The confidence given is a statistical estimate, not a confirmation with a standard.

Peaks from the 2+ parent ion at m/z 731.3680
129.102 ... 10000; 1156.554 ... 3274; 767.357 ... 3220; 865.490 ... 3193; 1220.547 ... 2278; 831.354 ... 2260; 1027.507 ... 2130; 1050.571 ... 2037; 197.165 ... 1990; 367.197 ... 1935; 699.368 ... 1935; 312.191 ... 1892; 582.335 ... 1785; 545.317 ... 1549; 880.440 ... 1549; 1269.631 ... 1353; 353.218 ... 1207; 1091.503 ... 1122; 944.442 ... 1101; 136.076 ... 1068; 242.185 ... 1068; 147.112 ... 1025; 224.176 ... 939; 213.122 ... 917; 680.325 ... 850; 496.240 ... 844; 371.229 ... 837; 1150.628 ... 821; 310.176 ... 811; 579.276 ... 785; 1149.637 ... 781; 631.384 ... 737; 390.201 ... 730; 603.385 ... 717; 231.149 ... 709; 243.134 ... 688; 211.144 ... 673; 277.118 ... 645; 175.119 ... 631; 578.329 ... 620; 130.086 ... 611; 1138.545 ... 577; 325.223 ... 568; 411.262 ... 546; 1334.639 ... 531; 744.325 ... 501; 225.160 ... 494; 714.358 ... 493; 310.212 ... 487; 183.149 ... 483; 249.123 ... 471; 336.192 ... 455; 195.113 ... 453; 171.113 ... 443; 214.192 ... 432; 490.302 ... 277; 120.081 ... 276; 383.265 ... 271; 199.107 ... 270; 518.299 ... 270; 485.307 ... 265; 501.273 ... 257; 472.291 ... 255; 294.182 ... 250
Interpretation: KIEFISTM(ox)EGYK [near certain, 99%]
PTMs: oxidation on M8 | Mass error: -0.5 ppm | Explained intensity: 65% | Cleavages seen: 9 of 11 | Species: Homo sapiens | Residues whose order the peaks leave open: K1-I2, T7-M8
Fragment assignments: 120.08 imm F, 129.10 y1-H2O, 130.09 y1-NH3, 136.08 imm Y, 147.11 y1, 214.19 a2, 224.18 b2-H2O, 225.16 b2-NH3, 242.19 b2, 310.18 y2, 353.22 b3-H2O, 367.20 y3, 371.23 b3, 390.20 int IEF, 490.30 a4, 496.24 y4, 501.27 b4-NH3, 518.30 b4, 579.28 y5-CH4SO, 603.39 a5, 631.38 b5, 680.33 y6-CH4SO, 699.37 precursor-CH4SO 2+, 744.33 y6, 767.36 y7-CH4SO, 831.35 y7, 880.44 y8-CH4SO, 944.44 y8, 1027.51 y9-CH4SO, 1091.50 y9, 1156.55 y10-CH4SO, 1220.55 y10, 1269.63 y11-CH4SO

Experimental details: Species of origin: Homo sapiens. Peptides were fragmented with HCD.